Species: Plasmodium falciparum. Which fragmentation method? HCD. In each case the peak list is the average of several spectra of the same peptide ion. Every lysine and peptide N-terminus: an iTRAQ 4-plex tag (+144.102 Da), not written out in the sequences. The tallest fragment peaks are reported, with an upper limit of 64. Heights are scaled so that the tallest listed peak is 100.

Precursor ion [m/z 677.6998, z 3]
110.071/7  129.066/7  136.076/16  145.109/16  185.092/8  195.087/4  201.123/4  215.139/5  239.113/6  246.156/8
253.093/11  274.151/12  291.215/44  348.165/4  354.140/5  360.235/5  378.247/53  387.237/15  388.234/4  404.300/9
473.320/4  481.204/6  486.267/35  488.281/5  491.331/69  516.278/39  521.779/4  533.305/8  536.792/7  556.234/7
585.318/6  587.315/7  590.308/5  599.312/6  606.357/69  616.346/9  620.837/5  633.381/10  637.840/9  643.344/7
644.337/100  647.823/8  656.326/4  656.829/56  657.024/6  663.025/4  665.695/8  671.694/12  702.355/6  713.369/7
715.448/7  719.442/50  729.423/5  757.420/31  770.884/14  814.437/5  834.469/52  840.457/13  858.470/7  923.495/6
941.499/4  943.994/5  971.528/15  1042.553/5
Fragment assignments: 291.215 is y1 | 378.247 is y2 | 491.331 is y3 | 606.357 is y4 | 719.442 is y5 | 834.469 is y6 | 971.528 is y7 | 486.267 is y7²⁺ | 536.792 is y8²⁺ | 587.315 is y9²⁺ | 637.840 is y10²⁺ | 274.151 is b1 | 387.237 is b2 | 516.278 is b3 | 644.337 is b4 | 757.420 is b5 | 858.470 is b6 | 599.312 is b9²⁺ | 656.829 is b10²⁺ | 713.369 is b11²⁺ | 770.884 is b12²⁺ | 360.235 is y2-H2O | 473.320 is y3-H2O | 840.457 is b6-H2O | 941.499 is b7-H2O | 1042.553 is b8-H2O | 590.308 is b9-H2O²⁺ | 647.823 is b10-H2O²⁺ | 246.156 is a1 | 488.281 is a3 | 616.346 is a4 | 729.423 is a5 | 671.694 is p-H2O³⁺ | 201.123 is internal LS | 215.139 is internal IT | 239.113 is internal TH | 253.093 is internal HD | 354.140 is internal THD | 481.204 is internal HDID | 110.071 is immonium H | 145.109 is tag ion | 388.234 is b2 M+1
Suggested sequence: EIEQITTTHDIDLSK [high, 99%]
Mods: only the fixed ones
Molecular formula: C82[13C]6H147N21[15N]2O31
Cleavages seen: 14 of 14
Residues whose order the peaks leave open: none